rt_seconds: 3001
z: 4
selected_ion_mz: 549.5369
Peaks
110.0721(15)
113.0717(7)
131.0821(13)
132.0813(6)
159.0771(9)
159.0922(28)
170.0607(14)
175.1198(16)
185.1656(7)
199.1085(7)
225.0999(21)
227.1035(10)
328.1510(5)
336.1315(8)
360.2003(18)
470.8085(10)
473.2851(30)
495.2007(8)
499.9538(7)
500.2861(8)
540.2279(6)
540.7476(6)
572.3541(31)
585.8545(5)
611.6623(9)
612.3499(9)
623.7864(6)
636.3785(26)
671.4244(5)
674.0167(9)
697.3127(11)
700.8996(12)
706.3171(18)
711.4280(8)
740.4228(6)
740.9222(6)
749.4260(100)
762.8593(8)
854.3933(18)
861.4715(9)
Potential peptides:
  GTWESHPETTELVVLQGRVG - good, 90%
Mods: none
Calculated mass: 2194.1018 Da
Precursor error: +7.6 ppm
Intensity explained: 54%
Backbone bonds with an ion: 7 of 19
Protein: Guanine nucleotide-binding protein-like 1 (GNL1, P36915)
Residues: 528-547
Observed mass: 2194.118 Da
Residues the ladder does not order: G1-T2, W3-E4, S5-H6, T10-E11, L12-G20
Peak annotations: 110.0721 -> immonium H; 131.0821 -> a2; 159.0771 -> b2; 159.0922 -> immonium W; 199.1085 -> int(PE-28); 225.0999 -> int(SH); 227.1035 -> int(PE); 470.8085 -> y9^2; 540.2279 -> int(WESH); 585.8545 -> y11^2; 612.3499 -> y6-17; 636.3785 -> y12^2; 700.8996 -> y13^2; 711.4280 -> y7-17; 740.4228 -> y14-18^2; 740.9222 -> y14-17^2; 749.4260 -> y14^2; 861.4715 -> y16^2

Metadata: Taxon: Homo sapiens. Fragmentation = HCD.